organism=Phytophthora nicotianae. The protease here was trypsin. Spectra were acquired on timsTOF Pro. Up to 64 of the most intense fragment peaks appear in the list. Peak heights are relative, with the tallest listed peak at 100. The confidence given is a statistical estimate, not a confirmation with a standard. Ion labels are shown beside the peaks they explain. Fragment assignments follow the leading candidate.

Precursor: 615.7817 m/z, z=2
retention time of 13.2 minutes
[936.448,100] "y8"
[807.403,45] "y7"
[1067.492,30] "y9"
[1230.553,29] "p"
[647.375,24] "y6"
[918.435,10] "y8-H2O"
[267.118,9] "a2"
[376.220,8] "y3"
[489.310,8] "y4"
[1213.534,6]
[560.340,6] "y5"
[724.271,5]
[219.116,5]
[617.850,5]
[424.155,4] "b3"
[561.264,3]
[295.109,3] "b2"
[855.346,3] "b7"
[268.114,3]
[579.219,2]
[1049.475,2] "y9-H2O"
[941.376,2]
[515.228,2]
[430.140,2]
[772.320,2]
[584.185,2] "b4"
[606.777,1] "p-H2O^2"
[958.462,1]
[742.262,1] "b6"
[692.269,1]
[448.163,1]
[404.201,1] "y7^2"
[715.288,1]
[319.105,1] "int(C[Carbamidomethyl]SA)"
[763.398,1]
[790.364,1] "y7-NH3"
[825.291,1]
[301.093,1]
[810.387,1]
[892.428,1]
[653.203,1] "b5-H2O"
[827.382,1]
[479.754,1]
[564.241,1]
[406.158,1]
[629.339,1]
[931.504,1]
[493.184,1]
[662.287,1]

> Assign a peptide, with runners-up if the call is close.
YMEC[Carbamidomethyl]SALTQK [0.99]